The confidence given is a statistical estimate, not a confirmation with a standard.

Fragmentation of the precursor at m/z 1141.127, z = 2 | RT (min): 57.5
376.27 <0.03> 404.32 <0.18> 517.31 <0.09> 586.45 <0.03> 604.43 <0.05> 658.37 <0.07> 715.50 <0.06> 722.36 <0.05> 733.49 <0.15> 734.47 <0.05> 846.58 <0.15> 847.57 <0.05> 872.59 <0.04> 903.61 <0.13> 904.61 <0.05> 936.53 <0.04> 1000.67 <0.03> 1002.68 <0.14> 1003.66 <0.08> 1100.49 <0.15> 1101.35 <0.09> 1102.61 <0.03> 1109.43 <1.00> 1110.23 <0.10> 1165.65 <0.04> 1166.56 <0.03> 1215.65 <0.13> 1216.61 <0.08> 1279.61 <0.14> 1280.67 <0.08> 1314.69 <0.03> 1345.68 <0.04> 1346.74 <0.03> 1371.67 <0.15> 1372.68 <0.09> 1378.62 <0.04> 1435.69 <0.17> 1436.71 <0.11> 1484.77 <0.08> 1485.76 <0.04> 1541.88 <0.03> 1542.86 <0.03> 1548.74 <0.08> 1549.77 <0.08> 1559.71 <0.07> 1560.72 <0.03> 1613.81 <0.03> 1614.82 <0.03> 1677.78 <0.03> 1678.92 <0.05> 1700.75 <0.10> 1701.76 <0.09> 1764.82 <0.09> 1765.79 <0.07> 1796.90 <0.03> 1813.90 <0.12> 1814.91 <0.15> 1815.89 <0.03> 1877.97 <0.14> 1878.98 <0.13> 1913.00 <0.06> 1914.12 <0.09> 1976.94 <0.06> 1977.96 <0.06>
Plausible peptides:
- [iTRAQ8plex]-VLSELGVNTQTLSAM[Oxidation]EIR | probable, 90%
Bond coverage: 10 of 17
Neutral mass: 2280.239 Da
Residues whose order the peaks leave open: T9-Q10, T11-L12, S13-R18
Fragment ions:
376.27 <0.03>(a1) 404.32 <0.18>(b1) 517.31 <0.09>(b2) 586.45 <0.03>(b3-H2O) 604.43 <0.05>(b3) 658.37 <0.07>(?) 715.50 <0.06>(b4-H2O) 722.36 <0.05>(y6) 733.49 <0.15>(b4) 734.47 <0.05>(b4 13C) 846.58 <0.15>(b5) 847.57 <0.05>(b5 13C) 872.59 <0.04>(?) 903.61 <0.13>(b6) 904.61 <0.05>(b6 13C) 936.53 <0.04>(y8) 1000.67 <0.03>(?) 1002.68 <0.14>(b7) 1003.66 <0.08>(b7 13C) 1100.49 <0.15>(?) 1101.35 <0.09>(?) 1102.61 <0.03>(?) 1109.43 <1.00>(?) 1110.23 <0.10>(?) 1165.65 <0.04>(y10) 1166.56 <0.03>(y10 13C) 1215.65 <0.13>(?) 1216.61 <0.08>(?) 1279.61 <0.14>(y11) 1280.67 <0.08>(y11 13C) 1314.69 <0.03>(?) 1345.68 <0.04>(b10) 1346.74 <0.03>(b10 13C) 1371.67 <0.15>(?) 1372.68 <0.09>(?) 1378.62 <0.04>(y12) 1435.69 <0.17>(y13) 1436.71 <0.11>(y13 13C) 1484.77 <0.08>(?) 1485.76 <0.04>(?) 1541.88 <0.03>(b12-H2O) 1542.86 <0.03>(?) 1548.74 <0.08>(y14) 1549.77 <0.08>(y14 13C) 1559.71 <0.07>(b12) 1560.72 <0.03>(b12 13C) 1613.81 <0.03>(?) 1614.82 <0.03>(?) 1677.78 <0.03>(y15) 1678.92 <0.05>(?) 1700.75 <0.10>(b14-NH3) 1701.76 <0.09>(b14-NH3 13C) 1764.82 <0.09>(y16) 1765.79 <0.07>(y16 13C) 1796.90 <0.03>(?) 1813.90 <0.12>(?) 1814.91 <0.15>(?) 1815.89 <0.03>(?) 1877.97 <0.14>(y17) 1878.98 <0.13>(y17 13C) 1913.00 <0.06>(?) 1914.12 <0.09>(?) 1976.94 <0.06>(b16-NH3) 1977.96 <0.06>(b16-NH3 13C)

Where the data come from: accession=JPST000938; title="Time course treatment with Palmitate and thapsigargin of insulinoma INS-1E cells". This one is from Rattus rattus. Experimental condition: material: INS-1E insulinoma cells; strain: INS-1E. The proteins underwent trypsin digestion. Setup: LTQ Orbitrap Velos, CID. Expect fragment mass errors of up to 0.5 m/z.